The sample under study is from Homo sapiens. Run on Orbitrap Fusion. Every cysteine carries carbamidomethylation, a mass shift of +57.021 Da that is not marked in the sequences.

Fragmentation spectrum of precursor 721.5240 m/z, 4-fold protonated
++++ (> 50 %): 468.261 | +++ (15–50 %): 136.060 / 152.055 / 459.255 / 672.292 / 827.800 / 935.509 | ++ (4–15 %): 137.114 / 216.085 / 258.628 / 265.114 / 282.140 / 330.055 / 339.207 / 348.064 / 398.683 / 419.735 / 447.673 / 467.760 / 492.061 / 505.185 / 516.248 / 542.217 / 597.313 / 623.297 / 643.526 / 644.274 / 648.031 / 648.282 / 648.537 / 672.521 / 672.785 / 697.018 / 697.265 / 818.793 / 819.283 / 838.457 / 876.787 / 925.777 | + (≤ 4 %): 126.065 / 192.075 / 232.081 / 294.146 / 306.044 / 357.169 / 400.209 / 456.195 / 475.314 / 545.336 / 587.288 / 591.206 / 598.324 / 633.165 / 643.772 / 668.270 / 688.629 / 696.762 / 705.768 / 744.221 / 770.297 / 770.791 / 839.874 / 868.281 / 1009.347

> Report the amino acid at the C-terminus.
K, that is, lysine.

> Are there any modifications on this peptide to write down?
Yes, record a heavy SILAC label on R2, phosphorylation on S6, phosphorylation on T8, phosphorylation on S13, a heavy SILAC label on K21 and a heavy SILAC label on K24.

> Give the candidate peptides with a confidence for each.
DR(+10)PHAS(ph)GT(ph)DGDES(ph)EEDPPEHK(+8)PSK(+8)
Estimated confidence: high, 99%

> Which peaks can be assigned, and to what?
ion	m/z
y1-H2O	137.114
b4 2+	258.628
b2-NH3	265.114
b2	282.140
b5 2+	294.146
y3	339.207
b7-H3PO4 2+	357.169
y7 2+	419.735
b8-H3PO4 2+	447.673
y8-H2O 2+	459.255
y8 2+	468.261
y4	475.314
b9-H3PO4 2+	505.185
b4	516.248
b5	587.288
b11-H3PO4 2+	591.206
internal PPEHK(+8)	597.313
internal PPEHK(+8) 13C	598.324
precursor-H3PO4 4+	697.018
precursor-H3PO4 4+ 13C	697.265
y7	838.457
y15-H3PO4 2+	839.874
b16-H3PO4 2+	925.777
y8	935.509

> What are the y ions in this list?
y3, y4, y7 and y8.

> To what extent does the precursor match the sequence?
Referenced to the computed m/z of 721.5243, the error is -0.4 ppm.